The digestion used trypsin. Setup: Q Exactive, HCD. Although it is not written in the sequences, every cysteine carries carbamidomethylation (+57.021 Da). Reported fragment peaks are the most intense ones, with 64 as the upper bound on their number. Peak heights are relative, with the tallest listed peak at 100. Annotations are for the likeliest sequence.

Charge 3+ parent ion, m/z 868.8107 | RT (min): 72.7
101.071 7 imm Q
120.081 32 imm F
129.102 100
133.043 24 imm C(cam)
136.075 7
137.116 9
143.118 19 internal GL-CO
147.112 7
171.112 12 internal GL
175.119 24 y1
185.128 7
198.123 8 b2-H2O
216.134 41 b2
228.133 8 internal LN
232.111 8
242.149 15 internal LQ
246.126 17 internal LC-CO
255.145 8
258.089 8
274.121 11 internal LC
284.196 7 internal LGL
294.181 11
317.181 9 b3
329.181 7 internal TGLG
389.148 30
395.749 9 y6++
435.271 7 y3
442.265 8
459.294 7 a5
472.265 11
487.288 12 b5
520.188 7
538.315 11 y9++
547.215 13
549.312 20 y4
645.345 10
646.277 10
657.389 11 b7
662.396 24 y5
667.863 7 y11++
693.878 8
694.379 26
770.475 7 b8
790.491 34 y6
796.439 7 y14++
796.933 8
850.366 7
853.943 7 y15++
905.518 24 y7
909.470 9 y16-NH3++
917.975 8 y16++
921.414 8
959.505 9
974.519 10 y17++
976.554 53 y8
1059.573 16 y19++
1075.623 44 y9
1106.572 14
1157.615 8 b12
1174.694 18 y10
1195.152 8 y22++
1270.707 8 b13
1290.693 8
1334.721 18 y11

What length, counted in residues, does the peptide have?
24 residues long.

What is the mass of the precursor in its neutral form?
2603.410 Da. Working: subtract the proton mass 1.00728 from the m/z, then multiply by 3.

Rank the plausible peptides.
SKTGLGLLQDSGLCVVADKLNFIR - 99%

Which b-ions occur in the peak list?
b2, b3, b5, b7, b8, b12 and b13.

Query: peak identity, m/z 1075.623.
The annotation at m/z 1075.623 is y9, which stands for the last 9 residues (VADKLNFIR), charge 1+.

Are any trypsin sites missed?
2, C-terminal to K2 and K19.